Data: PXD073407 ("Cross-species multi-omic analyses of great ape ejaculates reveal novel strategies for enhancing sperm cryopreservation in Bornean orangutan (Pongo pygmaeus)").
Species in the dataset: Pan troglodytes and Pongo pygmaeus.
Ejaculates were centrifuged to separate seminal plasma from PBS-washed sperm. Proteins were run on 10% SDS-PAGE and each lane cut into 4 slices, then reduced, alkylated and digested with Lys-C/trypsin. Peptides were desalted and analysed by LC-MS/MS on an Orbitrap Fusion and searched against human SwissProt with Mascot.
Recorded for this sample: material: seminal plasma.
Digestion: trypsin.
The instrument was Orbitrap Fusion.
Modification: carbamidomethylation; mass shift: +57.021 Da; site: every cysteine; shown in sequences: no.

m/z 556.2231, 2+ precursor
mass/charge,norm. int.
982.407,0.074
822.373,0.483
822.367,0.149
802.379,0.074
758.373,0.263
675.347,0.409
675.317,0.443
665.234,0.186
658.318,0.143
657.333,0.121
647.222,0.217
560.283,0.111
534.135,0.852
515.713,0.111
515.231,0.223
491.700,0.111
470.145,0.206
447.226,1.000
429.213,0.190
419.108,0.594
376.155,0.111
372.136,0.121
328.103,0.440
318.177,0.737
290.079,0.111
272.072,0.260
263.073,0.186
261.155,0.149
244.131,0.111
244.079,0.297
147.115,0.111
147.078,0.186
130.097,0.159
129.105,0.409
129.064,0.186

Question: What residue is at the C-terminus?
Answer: Lysine, i.e. K.

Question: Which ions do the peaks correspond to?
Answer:
* 147.115 = y1
* 244.131 = y2-17
* 261.155 = y2
* 272.072 = b2-18
* 290.079 = b2
* 318.177 = y3
* 376.155 = internal M[+15.9949]DL
* 419.108 = b3-18
* 429.213 = y4-18
* 447.226 = y4
* 491.700 = y8(2+)
* 534.135 = b4-18
* 647.222 = b5-18
* 657.333 = y6-18
* 665.234 = b5
* 758.373 = y7-64
* 822.367 = y7
* 982.407 = y8

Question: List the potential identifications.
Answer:
1. ECM[+15.9949]DLEGNK, 0.99

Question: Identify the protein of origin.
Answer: Beta-microseminoprotein (MSMB, Q3I204, Pongo pygmaeus), residues 17 to 25.

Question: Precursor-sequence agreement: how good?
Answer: The calculated m/z equals 556.2234; accordingly, the error equals -0.5 ppm.

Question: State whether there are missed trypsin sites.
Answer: No.

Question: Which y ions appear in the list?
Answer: y1, y2, y3, y4, y7 and y8.